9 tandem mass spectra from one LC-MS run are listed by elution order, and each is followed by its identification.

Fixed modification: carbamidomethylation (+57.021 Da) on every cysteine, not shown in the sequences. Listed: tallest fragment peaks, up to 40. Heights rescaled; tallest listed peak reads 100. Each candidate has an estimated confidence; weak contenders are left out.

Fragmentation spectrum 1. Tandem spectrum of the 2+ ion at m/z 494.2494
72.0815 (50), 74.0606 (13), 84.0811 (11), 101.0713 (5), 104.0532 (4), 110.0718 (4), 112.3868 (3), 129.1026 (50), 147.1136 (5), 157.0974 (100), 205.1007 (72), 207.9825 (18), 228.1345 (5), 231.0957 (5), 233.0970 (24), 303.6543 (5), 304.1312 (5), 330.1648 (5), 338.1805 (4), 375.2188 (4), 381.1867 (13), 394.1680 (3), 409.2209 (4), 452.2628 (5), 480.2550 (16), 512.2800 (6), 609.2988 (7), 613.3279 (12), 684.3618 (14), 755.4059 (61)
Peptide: TMAATHVEK
Conf.: 99%
Elemental formula: C41H70N12O14S | Error: -1.3 ppm | Neutral mass: 986.484 Da
Marked peaks: 147.1136 [y1], 375.2188 [y3], 512.2800 [y4], 613.3279 [y5], 684.3618 [y6], 755.4059 [y7], 233.0970 [b2], 304.1312 [b3], 129.1026 [y1-H2O], 74.0606 [a1], 205.1007 [a2], 338.1805 [internal-THV], 381.1867 [internal-AATH], 409.2209 [internal-ATHV], 72.0815 [immonium V], 84.0811 [immonium K-NH3], 104.0532 [immonium M], 110.0718 [immonium H]

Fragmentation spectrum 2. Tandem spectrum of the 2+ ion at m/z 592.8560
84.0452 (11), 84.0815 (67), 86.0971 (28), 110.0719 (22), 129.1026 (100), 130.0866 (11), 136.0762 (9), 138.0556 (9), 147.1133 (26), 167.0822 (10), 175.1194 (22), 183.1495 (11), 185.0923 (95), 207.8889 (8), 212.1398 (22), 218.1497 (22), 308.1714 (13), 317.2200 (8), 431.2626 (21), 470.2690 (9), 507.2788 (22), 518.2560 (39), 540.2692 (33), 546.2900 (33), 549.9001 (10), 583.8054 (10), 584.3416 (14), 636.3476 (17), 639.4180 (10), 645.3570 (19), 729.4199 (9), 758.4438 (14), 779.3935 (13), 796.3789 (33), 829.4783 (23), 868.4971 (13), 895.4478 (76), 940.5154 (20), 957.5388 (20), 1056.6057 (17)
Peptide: KVQALVDNVAK
Conf.: 99%
Elemental formula: C52H93N15O16 | Error: +4.2 ppm | Neutral mass: 1183.697 Da
Marked peaks: 147.1133 [y1], 218.1497 [y2], 317.2200 [y3], 431.2626 [y4], 546.2900 [y5], 645.3570 [y6], 758.4438 [y7], 829.4783 [y8], 957.5388 [y9], 1056.6057 [y10], 639.4180 [b6], 868.4971 [b8], 129.1026 [y1-H2O], 130.0866 [y1-NH3], 940.5154 [y9-NH3], 470.2690 [y9-H2O²⁺], 584.3416 [prec-NH3²⁺], 84.0452 [immonium Q-NH3], 84.0815 [immonium K-NH3], 86.0971 [immonium L/I]

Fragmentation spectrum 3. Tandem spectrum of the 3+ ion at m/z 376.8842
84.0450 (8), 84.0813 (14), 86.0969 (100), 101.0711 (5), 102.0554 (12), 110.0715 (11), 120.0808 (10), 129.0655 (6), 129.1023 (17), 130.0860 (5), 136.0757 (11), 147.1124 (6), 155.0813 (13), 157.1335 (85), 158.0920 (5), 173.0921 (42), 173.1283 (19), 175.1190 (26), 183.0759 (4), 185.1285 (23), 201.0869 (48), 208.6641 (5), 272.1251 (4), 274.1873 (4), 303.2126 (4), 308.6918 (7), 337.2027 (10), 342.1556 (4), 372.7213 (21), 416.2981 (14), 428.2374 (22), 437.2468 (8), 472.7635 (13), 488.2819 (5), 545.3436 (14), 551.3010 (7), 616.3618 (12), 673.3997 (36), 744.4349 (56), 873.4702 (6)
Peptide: ALAEAGAEIRK
Conf.: 99%
Elemental formula: C48H85N15O16 | Error: +0.8 ppm | Neutral mass: 1127.631 Da
Marked peaks: 147.1124 [y1], 303.2126 [y2], 416.2981 [y3], 545.3436 [y4], 308.6918 [y5²⁺], 673.3997 [y6], 337.2027 [y6²⁺], 744.4349 [y7], 372.7213 [y7²⁺], 873.4702 [y8], 437.2468 [y8²⁺], 472.7635 [y9²⁺], 185.1285 [b2], 129.1023 [y1-H2O], 130.0860 [y1-NH3], 428.2374 [y8-H2O²⁺], 157.1335 [a2], 101.0711 [internal-AG-CO], 129.0655 [internal-AG], 173.0921 [internal-AE-CO], 183.0759 [internal-AE-H2O], 201.0869 [internal-AE], 272.1251 [internal-AEA], 84.0450 [immonium E-H2O], 84.0813 [immonium K-NH3], 86.0969 [immonium L/I], 102.0554 [immonium E]

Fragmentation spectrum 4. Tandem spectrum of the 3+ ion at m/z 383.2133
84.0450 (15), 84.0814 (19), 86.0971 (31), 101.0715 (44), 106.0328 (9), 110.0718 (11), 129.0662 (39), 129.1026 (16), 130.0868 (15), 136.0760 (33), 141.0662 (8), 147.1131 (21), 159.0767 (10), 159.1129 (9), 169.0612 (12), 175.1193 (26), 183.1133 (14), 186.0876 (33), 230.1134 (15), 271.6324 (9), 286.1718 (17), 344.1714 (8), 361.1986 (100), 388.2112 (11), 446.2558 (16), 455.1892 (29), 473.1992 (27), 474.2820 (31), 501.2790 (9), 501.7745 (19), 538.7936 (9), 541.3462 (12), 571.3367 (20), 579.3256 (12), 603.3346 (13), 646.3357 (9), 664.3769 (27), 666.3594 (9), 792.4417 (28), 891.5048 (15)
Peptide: AGQVQFRVDK
Conf.: 99%
Elemental formula: C50H82N16O15 | Error: +3.1 ppm | Neutral mass: 1146.618 Da
Marked peaks: 147.1131 [y1], 664.3769 [y5], 792.4417 [y6], 891.5048 [y7], 446.2558 [y7²⁺], 538.7936 [y9²⁺], 129.0662 [b2], 129.1026 [y1-H2O], 130.0868 [y1-NH3], 388.2112 [y6-NH3²⁺], 501.2790 [y8-H2O²⁺], 501.7745 [y8-NH3²⁺], 101.0715 [a2], 84.0450 [immonium Q-NH3], 84.0814 [immonium K-NH3]

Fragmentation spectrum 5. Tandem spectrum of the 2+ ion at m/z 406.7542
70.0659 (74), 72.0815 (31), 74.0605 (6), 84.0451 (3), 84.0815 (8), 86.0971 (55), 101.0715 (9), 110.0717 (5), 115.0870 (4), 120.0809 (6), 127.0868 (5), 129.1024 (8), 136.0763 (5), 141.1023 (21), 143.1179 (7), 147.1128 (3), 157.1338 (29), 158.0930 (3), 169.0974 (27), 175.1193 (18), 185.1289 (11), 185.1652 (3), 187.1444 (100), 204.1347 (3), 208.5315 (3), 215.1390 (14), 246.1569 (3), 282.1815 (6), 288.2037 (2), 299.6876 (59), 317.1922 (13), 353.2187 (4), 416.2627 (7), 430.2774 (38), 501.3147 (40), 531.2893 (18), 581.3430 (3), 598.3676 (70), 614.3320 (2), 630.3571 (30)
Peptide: TLPALAAR
Conf.: 99%
Elemental formula: C36H65N11O10 | Error: +2.8 ppm | Neutral mass: 811.494 Da
Marked peaks: 175.1193 [y1], 246.1569 [y2], 317.1922 [y3], 430.2774 [y4], 501.3147 [y5], 598.3676 [y6], 299.6876 [y6²⁺], 215.1390 [b2], 158.0930 [y1-NH3], 581.3430 [y6-NH3], 74.0605 [a1], 187.1444 [a2], 141.1023 [internal-PA-CO], 157.1338 [internal-AL-CO], 169.0974 [internal-PA], 185.1289 [internal-AL], 282.1815 [internal-LPA], 353.2187 [internal-PALA], 70.0659 [immonium P], 86.0971 [immonium L/I]

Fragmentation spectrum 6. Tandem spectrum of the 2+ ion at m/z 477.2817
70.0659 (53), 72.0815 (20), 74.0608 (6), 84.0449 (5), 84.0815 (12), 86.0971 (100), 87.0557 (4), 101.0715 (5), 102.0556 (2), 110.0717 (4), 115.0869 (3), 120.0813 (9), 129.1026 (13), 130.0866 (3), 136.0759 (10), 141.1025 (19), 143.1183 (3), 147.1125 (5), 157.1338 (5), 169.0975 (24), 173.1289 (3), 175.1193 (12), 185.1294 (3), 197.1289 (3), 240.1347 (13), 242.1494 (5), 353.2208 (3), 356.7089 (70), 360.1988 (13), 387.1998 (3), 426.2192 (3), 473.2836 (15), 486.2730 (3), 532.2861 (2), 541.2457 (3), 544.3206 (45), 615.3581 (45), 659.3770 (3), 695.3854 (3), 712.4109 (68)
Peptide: AGLPAALANR
Conf.: 99%
Elemental formula: C41H72N14O12 | Error: +3.6 ppm | Neutral mass: 952.549 Da
Marked peaks: 175.1193 [y1], 360.1988 [y3], 473.2836 [y4], 544.3206 [y5], 615.3581 [y6], 712.4109 [y7], 356.7089 [y7²⁺], 242.1494 [b3], 695.3854 [y7-NH3], 101.0715 [a2], 141.1025 [internal-PA-CO], 157.1338 [internal-AL-CO], 169.0975 [internal-PA], 185.1294 [internal-AL], 240.1347 [internal-PAA], 353.2208 [internal-LPAA], 70.0659 [immonium P], 86.0971 [immonium L/I], 87.0557 [immonium N]

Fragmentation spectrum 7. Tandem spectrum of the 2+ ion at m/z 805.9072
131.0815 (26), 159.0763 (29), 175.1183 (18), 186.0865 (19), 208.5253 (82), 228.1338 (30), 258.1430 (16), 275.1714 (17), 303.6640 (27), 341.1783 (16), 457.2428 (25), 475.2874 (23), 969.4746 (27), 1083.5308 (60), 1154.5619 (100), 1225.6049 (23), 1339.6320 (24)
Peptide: SALNAANTTYETVQK
Conf.: 99%
Elemental formula: C68H111N19O26 | Error: +3.2 ppm | Neutral mass: 1609.800 Da
Marked peaks: 275.1714 [y2], 475.2874 [y4], 1083.5308 [y9], 1154.5619 [y10], 1225.6049 [y11], 159.0763 [b2], 457.2428 [b5], 258.1430 [y2-NH3], 131.0815 [a2], 186.0865 [internal-NA], 228.1338 [internal-LN]

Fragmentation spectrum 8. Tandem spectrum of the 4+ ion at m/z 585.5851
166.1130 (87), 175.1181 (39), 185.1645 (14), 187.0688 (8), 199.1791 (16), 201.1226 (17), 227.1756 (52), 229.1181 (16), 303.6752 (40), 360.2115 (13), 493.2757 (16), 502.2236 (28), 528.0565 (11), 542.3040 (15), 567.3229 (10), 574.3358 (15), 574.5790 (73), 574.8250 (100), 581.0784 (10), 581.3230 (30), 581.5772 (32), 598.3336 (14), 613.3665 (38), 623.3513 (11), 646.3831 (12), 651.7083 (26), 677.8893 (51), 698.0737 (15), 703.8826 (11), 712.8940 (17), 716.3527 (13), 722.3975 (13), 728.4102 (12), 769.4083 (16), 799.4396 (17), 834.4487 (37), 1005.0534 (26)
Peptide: TERDTLLRPLQTVSGIVERR
Conf.: 90%
Elemental formula: C99H175N33O32 | Error: +1.4 ppm | Neutral mass: 2338.311 Da
Marked peaks: 175.1181 [y1], 166.1130 [y2²⁺], 677.8893 [y12²⁺], 613.3665 [y16³⁺], 651.7083 [y17³⁺], 528.0565 [y18⁴⁺], 502.2236 [b4], 716.3527 [b6], 493.2757 [b8²⁺], 598.3336 [b10²⁺], 712.8940 [b12²⁺], 834.4487 [b15²⁺], 1005.0534 [b18²⁺], 722.3975 [b19³⁺], 542.3040 [y4-NH3], 799.4396 [y7-NH3], 703.8826 [b12-H2O²⁺], 581.0784 [prec-H2O⁴⁺], 581.3230 [prec-NH3⁴⁺], 199.1791 [internal-LL-CO], 201.1226 [internal-TV], 227.1756 [internal-LL], 229.1181 [internal-VE], 581.5772 [prec-NH3⁴⁺ M+1]

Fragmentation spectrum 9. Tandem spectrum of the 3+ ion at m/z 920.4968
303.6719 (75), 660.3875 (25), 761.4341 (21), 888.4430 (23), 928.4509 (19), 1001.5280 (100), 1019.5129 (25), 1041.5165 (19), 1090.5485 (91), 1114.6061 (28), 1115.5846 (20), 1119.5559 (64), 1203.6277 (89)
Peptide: KAM[Oxidation]LEDIAILTGGQVIAEETGLTLEK
Conf.: 90%
Elemental formula: C120H207N29O42S | Error: +0.4 ppm | Neutral mass: 2758.469 Da
Marked peaks: 660.3875 [y6], 761.4341 [y7], 1019.5129 [y9], 1090.5485 [y10], 1203.6277 [y11], 888.4430 [b8], 1001.5280 [b9], 1114.6061 [b10], 1041.5165 [b20-H2O²⁺]

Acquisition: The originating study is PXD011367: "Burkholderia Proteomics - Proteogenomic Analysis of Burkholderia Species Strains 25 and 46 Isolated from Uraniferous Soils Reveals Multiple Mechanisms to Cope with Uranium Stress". Species of origin: Burkholderia sp. H5.7(2011). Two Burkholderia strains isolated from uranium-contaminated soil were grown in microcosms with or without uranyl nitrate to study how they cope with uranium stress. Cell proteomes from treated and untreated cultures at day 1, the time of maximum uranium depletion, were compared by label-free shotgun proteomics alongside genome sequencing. Recorded for this sample: strain: SRS-46; genome: SAMN08567954; material: cells; treatment: uranyl nitrate; dose: 1000 µM uranium; time: 1 day; medium: 4 M medium with 0.04% yeast extract. Proteolysis was carried out with trypsin. Which instrument? Q Exactive.